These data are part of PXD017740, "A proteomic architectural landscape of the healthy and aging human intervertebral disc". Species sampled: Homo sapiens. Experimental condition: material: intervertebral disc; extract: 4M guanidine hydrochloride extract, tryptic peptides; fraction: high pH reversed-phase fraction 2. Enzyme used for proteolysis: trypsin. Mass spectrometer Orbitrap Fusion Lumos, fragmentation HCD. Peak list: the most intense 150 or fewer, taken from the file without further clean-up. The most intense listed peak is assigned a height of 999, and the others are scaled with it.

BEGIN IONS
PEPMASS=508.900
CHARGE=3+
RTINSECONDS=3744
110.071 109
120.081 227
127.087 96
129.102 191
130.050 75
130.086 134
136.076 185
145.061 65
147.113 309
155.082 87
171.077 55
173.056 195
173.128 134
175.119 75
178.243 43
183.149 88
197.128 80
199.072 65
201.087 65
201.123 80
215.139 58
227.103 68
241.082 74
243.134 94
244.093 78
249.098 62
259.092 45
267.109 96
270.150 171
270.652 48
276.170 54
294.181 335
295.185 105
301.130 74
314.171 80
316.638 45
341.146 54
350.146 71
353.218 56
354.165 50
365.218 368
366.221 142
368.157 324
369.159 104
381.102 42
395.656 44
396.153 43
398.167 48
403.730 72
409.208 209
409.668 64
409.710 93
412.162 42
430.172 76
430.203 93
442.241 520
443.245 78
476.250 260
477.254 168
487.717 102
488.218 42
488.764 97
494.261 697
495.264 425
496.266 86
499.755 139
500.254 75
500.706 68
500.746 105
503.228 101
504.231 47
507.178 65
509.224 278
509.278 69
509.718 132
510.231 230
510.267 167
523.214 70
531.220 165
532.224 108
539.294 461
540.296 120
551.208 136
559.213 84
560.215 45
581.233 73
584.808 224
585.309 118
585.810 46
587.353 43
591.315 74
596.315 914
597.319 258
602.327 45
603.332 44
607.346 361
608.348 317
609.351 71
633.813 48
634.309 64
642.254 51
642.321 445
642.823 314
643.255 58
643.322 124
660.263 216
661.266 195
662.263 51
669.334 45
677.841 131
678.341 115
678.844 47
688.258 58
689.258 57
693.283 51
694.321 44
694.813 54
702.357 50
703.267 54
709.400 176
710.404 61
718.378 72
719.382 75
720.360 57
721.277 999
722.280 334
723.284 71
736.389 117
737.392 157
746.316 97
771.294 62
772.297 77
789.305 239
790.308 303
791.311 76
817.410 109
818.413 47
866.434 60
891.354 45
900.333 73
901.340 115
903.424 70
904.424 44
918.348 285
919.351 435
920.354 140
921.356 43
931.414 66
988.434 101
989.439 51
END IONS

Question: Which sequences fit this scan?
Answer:
- TEHYEEQ[Deamidated]IEAFK (confidence 0.99)

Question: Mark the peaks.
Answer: 110.071 imm H, 120.081 imm F, 129.102 y(1)-18, 130.086 y(1)-17, 136.076 imm Y, 147.113 y(1), 276.170 y(2)-18, 294.181 y(2), 295.185 y(2) 13C, 314.171 int(IEA), 350.146 b(3)-18, 365.218 y(3), 366.221 y(3) 13C, 368.157 b(3), 369.159 b(3) 13C, 412.162 int(EHY-18), 430.172 int(EHY), 476.250 y(4)-18, 477.254 y(4)-18 13C, 494.261 y(4), 495.264 y(4) 13C, 496.266 y(4) 13C2, 503.228 prec-17(3+), 531.220 b(4), 532.224 b(4) 13C, 559.213 int(EHYE), 560.215 int(EHYE) 13C, 607.346 y(5), 642.254 b(5)-18, 660.263 b(5), 718.378 y(6)-18, 736.389 y(6), 771.294 b(6)-18, 789.305 b(6), 900.333 b(7)-18, 918.348 b(7)

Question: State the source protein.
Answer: Complement component C9 (C9, P02748), residues 214 to 225.